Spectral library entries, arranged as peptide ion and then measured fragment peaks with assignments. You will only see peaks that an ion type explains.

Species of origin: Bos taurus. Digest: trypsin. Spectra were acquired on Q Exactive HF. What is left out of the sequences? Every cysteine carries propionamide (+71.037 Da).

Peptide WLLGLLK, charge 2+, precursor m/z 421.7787
84.081 | 0.10 "immonium K-NH3"
86.097 | 0.66 "immonium L/I"
129.102 | 0.24 "y1-H2O"
130.086 | 0.20 "y1-NH3"
147.113 | 0.37 "y1"
159.092 | 1.00 "immonium W"
242.184 | 0.07 "y2-H2O"
260.197 | 0.28 "y2"
272.175 | 0.78 "a2"
284.196 | 0.40 "LLG internal"
300.169 | 0.19 "b2"
397.279 | 0.17 "LLGL internal"
413.264 | 0.47 "p-NH3^2"
430.302 | 0.26 "y4"
543.386 | 0.81 "y5"
656.471 | 0.50 "y6"
Estimated probability: 99%

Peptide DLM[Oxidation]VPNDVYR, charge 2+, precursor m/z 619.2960
86.097 | 0.31 "immonium L/I"
136.076 | 0.08 "immonium Y"
175.119 | 0.12 "y1"
197.129 | 0.03 "VP internal"
201.124 | 0.24 "a2"
219.116 | 0.30 "M[Oxidation]V-CO internal"
229.118 | 0.17 "b2"
247.110 | 0.07 "M[Oxidation]V internal"
312.155 | 0.04 "b3-CH4SO"
338.183 | 0.03 "y2"
358.143 | 0.09 "b3-H2O"
376.153 | 0.60 "b3"
382.190 | 0.05 "y6^2"
437.254 | 0.14 "y3"
552.272 | 0.07 "y4"
587.299 | 0.06 "p-CH4SO^2"
746.347 | 0.09 "y6-NH3"
763.372 | 1.00 "y6"
862.443 | 0.22 "y7"
Estimated probability: 99%

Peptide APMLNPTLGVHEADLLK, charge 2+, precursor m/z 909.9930
129.102 | 0.26 "y1-H2O"
141.103 | 0.10 "a2"
147.112 | 0.20 "y1"
169.097 | 0.28 "b2"
260.198 | 0.10 "y2"
282.128 | 0.12 "b3-H2O"
300.138 | 0.32 "b3"
342.186 | 0.19 "PML internal"
385.227 | 0.13 "a4"
413.224 | 0.14 "b4"
456.224 | 0.11 "PMLN internal"
527.265 | 0.38 "b5"
646.863 | 0.20 "y12^2"
723.856 | 0.10 "b14^2"
825.451 | 0.13 "y7"
901.479 | 0.12 "p-NH3^2"
981.539 | 0.25 "y9"
1292.718 | 1.00 "y12"
1406.756 | 0.34 "y13"
Estimated probability: 99%

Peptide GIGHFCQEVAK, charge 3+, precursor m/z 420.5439
101.071 | 0.14 "immonium Q"
102.055 | 0.10 "immonium E"
110.071 | 0.17 "immonium H"
120.081 | 0.20 "immonium F"
129.102 | 0.35 "y1-H2O"
130.086 | 0.13 "y1-NH3"
143.118 | 1.00 "a2"
147.113 | 0.28 "y1"
167.093 | 0.09 "GH-CO internal"
171.113 | 0.11 "b2"
195.088 | 0.40 "GH internal"
200.139 | 0.05 "a3"
201.124 | 0.06 "y2-NH3"
218.149 | 0.19 "y2"
317.220 | 0.07 "y3"
342.154 | 0.10 "GHF internal"
446.260 | 0.04 "y4"
536.749 | 0.04 "y9-NH3^2"
545.258 | 0.19 "y9^2"
574.312 | 0.07 "y5"
748.366 | 0.08 "y6"
878.402 | 0.05 "y7-NH3"
895.429 | 0.19 "y7"
Estimated probability: 99%

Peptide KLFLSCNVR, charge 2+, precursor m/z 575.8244
84.081 | 1.00 "immonium K-NH3"
86.097 | 0.70 "immonium L/I"
87.056 | 0.11 "immonium N"
101.107 | 0.07 "a1"
120.081 | 0.71 "immonium F"
175.119 | 0.31 "y1"
201.123 | 0.11 "LS internal"
225.159 | 0.09 "b2-NH3"
242.187 | 0.14 "b2"
274.187 | 0.22 "y2"
371.246 | 0.11 "b3-H2O"
544.268 | 0.09 "y4-H2O"
562.276 | 0.06 "y4"
567.313 | 0.12 "p-NH3^2"
649.310 | 0.30 "y5"
762.387 | 0.28 "y6"
909.460 | 0.70 "y7"
1022.541 | 0.25 "y8"
Estimated probability: 99%